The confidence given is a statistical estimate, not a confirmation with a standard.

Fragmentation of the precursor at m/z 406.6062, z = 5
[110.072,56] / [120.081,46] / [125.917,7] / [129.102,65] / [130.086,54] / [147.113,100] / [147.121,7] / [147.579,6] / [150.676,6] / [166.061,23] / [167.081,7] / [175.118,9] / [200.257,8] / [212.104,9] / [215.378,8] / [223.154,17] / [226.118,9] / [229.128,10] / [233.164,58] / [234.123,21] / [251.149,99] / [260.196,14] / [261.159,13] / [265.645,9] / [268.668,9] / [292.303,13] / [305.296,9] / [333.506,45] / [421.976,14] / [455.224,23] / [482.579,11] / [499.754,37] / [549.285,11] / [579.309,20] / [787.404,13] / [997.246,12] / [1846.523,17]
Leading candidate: LHPDKNPNNPNAHGDFLK at M+1, 0.85
Chemical formula: C89H134N28O27 | Theoretical neutral mass: 2026.9973 Da | Share of listed intensity explained: 75% | Backbone bonds with an ion: 6 of 17 | Stretches of unproven order: L1-H2, P3-N9, P10-N11, A12-H13, G14-F16
Fragment ions: 147.11 = y1 | 251.15 = b2 | 129.10 = y1-H2O | 233.16 = internal FL-CO | 110.07 = imm(H) | 130.09 = y1-NH3 | 120.08 = imm(F) | 333.51 = y9(3+) | 499.75 = y9(2+) | 455.22 = internal PDKN | 579.31 = y5 | 223.15 = a2 | 260.20 = y2 | 261.16 = internal FL | 787.40 = y7 | 212.10 = internal NP

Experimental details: Taxonomy: Homo sapiens. Digestion of the proteins employed trypsin. Fragmentation by HCD.